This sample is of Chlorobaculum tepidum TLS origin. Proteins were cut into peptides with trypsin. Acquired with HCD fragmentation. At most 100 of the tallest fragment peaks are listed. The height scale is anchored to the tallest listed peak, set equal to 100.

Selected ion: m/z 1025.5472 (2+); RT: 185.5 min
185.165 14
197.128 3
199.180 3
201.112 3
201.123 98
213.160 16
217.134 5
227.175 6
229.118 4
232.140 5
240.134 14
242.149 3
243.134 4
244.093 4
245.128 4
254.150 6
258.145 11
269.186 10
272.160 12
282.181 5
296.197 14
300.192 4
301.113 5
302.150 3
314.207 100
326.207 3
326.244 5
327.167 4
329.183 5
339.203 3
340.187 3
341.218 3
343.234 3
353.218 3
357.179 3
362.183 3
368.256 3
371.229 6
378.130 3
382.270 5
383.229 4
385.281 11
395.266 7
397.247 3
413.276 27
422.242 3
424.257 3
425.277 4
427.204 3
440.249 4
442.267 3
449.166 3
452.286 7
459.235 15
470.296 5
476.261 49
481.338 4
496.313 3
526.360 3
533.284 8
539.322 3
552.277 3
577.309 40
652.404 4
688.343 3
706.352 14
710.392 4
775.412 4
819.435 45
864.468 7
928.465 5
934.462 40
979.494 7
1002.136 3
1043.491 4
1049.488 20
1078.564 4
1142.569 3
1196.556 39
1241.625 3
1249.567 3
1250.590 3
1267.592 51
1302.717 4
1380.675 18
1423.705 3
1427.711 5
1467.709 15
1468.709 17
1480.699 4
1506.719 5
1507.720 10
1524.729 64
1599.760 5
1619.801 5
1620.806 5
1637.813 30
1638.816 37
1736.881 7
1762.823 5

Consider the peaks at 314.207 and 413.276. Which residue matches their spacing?
Observed 99.069, residue mass 99.068, matched to valine (V).

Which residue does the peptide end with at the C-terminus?
That is arginine (R).

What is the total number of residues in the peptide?
19 residues long.

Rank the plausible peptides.
SLLVIGSLAFDDIETPFGR - 99%

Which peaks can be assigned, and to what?
314.207  b3
201.123  b2
1524.729  y14
1267.592  y11
476.261  y4
819.435  y7
577.309  y5
934.462  y8
1196.556  y10
1638.816  y15 isotope
1637.813  y15
413.276  b4
1049.488  y9
1380.675  y12
1468.709  y13 isotope
213.160  int(LV)
1467.709  y13
459.235  y4-17
240.134  int(IGS-18)
185.165  int(LV-28)
706.352  y6
296.197  b3-18
272.160  int(SLA)
385.281  a4
258.145  int(IGS)
1736.881  y16
395.266  b4-18
371.229  int(IGSL)
227.175  int(LL)
254.150  int(SLA-18)
1620.806  y15-18 isotope
217.134  int(PF-28)
326.244  int(LLV)
1619.801  y15-18
1506.719  y14-18
329.183  int(GSLA)
232.140  y2
243.134  int(IE)
652.404  b7-18
245.128  int(PF)
229.118  int(DI)
199.180  int(LL-28)
378.130  int(FDD)
688.343  y6-18
449.166  int(AFDD)
302.150  int(PFG)
362.183  y3-17
526.360  b5

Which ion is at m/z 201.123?
m/z 201.123 represents b2, namely the first 2 residues (SL), charge 1+.

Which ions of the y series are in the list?
y2, y4, y5, y6, y7, y8, y9, y10, y11, y12, y13, y14, y15 and y16.